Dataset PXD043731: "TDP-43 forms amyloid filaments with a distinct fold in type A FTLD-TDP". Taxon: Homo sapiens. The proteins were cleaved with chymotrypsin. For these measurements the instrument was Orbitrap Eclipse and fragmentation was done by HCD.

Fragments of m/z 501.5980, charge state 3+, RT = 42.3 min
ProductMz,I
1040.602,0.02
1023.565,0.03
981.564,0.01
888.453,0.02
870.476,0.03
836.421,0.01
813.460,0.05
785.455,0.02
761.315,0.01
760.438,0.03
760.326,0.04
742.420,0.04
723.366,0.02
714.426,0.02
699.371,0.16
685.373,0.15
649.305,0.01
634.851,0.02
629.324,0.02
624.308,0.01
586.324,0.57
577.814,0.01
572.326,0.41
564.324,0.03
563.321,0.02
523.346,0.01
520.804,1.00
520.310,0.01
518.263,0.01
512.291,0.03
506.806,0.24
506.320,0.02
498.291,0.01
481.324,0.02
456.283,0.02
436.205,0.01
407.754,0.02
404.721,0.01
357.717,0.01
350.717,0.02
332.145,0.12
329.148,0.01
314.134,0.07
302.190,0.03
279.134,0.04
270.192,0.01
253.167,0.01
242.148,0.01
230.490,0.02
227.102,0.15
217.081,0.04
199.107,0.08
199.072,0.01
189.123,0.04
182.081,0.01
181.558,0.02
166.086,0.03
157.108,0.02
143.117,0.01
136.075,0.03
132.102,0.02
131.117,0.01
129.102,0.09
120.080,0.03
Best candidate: RLPRPPPPEMPES
Probability correct: 99%
Also possible: none
Elemental formula: C66H107N19O19S | Calculated monoisotopic mass: 1501.7711 Da | Bond coverage: 8 of 12 | Source protein: Solute carrier family 25 member 3 (SLC25A3, Q00325) | Position in protein: 341-353 | Measured neutral mass: 1501.772 Da | Residues the ladder does not order: R1-L2, P3-R4
Labelled peaks: 332.145 is y3 +PES, 270.192 is b2 +RL, 523.346 is b4 +PR, 407.754 is b7²⁺ +PPP, 456.283 is b8²⁺ +P, 1040.602 is b9 +E, 520.804 is b9²⁺, 586.324 is b10²⁺ +M, 634.851 is b11²⁺ +P, 699.371 is b12²⁺ +E, 217.081 is y2-H2O, 314.134 is y3-H2O, 253.167 is b2-NH3, 506.320 is b4-NH3, 302.190 is b5-NH3²⁺, 350.717 is b6-NH3²⁺, 1023.565 is b9-NH3, 512.291 is b9-NH3²⁺, 577.814 is b10-NH3²⁺, 199.107 is int PE-CO, 227.102 is int PE, 518.263 is int PPPPE, 649.305 is int PPPPEM